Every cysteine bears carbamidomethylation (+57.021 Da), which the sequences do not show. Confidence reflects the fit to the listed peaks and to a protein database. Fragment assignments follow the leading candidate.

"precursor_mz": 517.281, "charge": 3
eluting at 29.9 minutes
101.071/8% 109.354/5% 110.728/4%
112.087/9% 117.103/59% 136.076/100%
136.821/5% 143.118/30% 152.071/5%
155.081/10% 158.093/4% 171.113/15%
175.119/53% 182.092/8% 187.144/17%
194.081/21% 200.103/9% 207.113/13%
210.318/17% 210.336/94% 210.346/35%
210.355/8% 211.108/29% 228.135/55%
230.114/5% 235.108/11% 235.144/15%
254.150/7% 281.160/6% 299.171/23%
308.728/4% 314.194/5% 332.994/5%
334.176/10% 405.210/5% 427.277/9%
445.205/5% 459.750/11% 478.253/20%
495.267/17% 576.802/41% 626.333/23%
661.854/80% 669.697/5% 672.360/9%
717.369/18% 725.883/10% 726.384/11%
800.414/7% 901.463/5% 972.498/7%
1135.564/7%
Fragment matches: y1 +R = 175.12; y7++ = 459.75; y8++ +A = 495.27; y9++ +Y = 576.80; y10++ +V = 626.33; y11++ +A = 661.85; y12++ +Q = 725.88; b2 +VQ = 228.14; b3 +A = 299.17; y1-NH3 = 158.09; y2-NH3 = 314.19; y3-NH3 = 427.28; y5-NH3 = 672.36; y6-NH3 = 800.41; y7-NH3 = 901.46; y8-NH3 = 972.50; y9-NH3 = 1135.56; y12-NH3++ = 717.37; b2-NH3 = 211.11; b3-H2O = 281.16; int(AV-CO) = 143.12; int(AV) = 171.11; int(QA) = 200.10; int(YA-CO) = 207.11; int(TQ) = 230.11; int(YA) = 235.11; int(AVY) = 334.18; int(AVYA) = 405.21; immonium Q = 101.07; immonium R-NH3 = 112.09; immonium Y = 136.08; y12++ iso1 = 726.38
Sequences that fit:
- VQAVYATQNMLRR, 99%
PTMs: none
Chemical formula: C66H112N22O19S
Theoretical neutral mass: 1548.8195 Da
Bonds covered: 7 of 12
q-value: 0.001
Measured neutral mass: 1548.821 Da
Residues whose order the peaks leave open: T7-R12

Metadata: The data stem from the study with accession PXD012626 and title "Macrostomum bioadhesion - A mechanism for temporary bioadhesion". Species of origin: Macrostomum lignano. Sample details: strain: DV1. Protease used: trypsin. The measurements used Q Exactive as the mass spectrometer and HCD for fragmentation.